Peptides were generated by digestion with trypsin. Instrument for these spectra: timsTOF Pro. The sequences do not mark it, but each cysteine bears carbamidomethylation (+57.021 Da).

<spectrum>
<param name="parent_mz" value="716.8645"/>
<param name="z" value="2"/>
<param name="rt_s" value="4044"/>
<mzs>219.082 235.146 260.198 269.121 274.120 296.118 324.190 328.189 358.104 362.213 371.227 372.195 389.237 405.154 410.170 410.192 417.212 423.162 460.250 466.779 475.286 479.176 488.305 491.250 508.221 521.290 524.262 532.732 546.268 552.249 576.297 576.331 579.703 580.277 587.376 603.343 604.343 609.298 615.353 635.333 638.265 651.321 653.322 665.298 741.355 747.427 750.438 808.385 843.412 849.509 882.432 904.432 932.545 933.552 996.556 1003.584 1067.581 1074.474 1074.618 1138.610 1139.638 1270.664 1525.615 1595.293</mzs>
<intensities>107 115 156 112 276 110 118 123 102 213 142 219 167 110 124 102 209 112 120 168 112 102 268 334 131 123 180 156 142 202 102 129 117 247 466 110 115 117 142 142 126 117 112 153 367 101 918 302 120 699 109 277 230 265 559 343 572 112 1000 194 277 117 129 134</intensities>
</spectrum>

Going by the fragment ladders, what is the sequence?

Precursor m/z 716.8645, charge 2+, neutral mass 1431.714 Da.

y ions in order from the C-terminus, measured from water plus a proton (19.018):
y2 260.198: +241.180 = a gap that may be K + L/I (this step gives no order)
y3 389.237: +129.039 = E
y4 488.305: +99.068 = V
y5 587.376: +99.071 = V
y6 750.438: +163.062 = Y
y7 849.509: +99.071 = V
y8 996.556: +147.047 = M(+15.99)
y9 1067.581: +71.025 = A
y10 1138.610: +71.029 = A
End of the y ladder to MH+: 294.11 = a gap that may be F + M(+15.99), or M + Y (this step gives no order)

The steps fix <gap 294.11>AAM[+15.9949]VYVVE<gap 241.180>, where a mass stands for residues that they leave open.

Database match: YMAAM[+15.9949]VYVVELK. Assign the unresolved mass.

YM weighs 294.104, for the gap of 294.11.
LK weighs 241.179, for the gap of 241.180.
Its calculated mass is 1431.714 Da, and the precursor gives 1431.714.

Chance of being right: 0.99
Peak identities: 260.198 (y2); 274.120 (int MAA); 328.189 (int VVE); 371.227 (y3-H2O); 389.237 (y3); 488.305 (y4); 491.250 (int YVVE); 587.376 (y5); 635.333 (y11++); 750.438 (y6); 849.509 (y7); 932.545 (y8-CH4SO); 933.552 (y8-CH4SO isotope); 996.556 (y8); 1003.584 (y9-CH4SO); 1067.581 (y9); 1074.618 (y10-CH4SO); 1138.610 (y10)